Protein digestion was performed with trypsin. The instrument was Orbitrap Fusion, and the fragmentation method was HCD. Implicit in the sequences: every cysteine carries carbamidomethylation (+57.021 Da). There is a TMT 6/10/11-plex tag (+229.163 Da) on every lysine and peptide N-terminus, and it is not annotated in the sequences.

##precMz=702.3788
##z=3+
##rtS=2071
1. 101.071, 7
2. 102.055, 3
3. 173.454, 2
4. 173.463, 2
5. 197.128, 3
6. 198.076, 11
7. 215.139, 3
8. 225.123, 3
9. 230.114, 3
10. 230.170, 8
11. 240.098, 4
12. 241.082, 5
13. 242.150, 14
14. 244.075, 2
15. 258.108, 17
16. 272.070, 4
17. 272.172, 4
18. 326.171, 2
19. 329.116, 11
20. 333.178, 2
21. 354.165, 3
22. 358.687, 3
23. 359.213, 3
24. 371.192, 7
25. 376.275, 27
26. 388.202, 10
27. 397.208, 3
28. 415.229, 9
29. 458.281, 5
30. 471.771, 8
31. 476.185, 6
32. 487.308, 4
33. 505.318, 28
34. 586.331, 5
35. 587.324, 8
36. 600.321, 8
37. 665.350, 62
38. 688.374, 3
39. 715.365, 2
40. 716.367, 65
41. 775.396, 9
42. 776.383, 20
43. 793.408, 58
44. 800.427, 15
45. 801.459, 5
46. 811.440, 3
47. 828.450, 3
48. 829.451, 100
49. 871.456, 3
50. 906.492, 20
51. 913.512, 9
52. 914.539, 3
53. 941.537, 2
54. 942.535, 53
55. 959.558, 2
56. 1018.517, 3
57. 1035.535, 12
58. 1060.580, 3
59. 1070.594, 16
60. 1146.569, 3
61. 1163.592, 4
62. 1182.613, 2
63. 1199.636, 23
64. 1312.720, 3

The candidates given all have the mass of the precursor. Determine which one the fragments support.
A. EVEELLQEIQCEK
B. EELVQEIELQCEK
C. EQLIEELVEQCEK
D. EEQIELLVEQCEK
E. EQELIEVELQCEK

Answer: A (EVEELLQEIQCEK). Matches among the b and y ions: 18 for A, 12 for B, 8 for C, 8 for D and 12 for E.

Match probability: 99%
Annotation: [(829.45, "b5"), (716.37, "b4"), (665.35, "y3"), (793.41, "y4"), (942.54, "b6"), (505.32, "y2"), (376.28, "y1"), (1199.64, "b8"), (906.49, "y5"), (776.38, "y4-NH3"), (258.11, "int. QE"), (1070.59, "b7"), (242.15, "int. LQ"), (1035.54, "y6"), (388.20, "y4-H2O++"), (775.40, "y4-H2O"), (587.32, "b3"), (230.17, "cleaved tag"), (101.07, "immonium Q"), (371.19, "int. LQE"), (801.46, "a5"), (458.28, "b2"), (1163.59, "y7"), (240.10, "int. QE-H2O"), (487.31, "y2-H2O"), (811.44, "b5-H2O"), (688.37, "a4"), (1312.72, "b9"), (359.21, "b1"), (230.11, "int. QE-CO"), (102.06, "immonium E"), (1018.52, "y6-NH3"), (397.21, "y4++"), (1146.57, "y7-NH3"), (914.54, "a6"), (333.18, "y3++"), (1182.61, "b8-NH3")]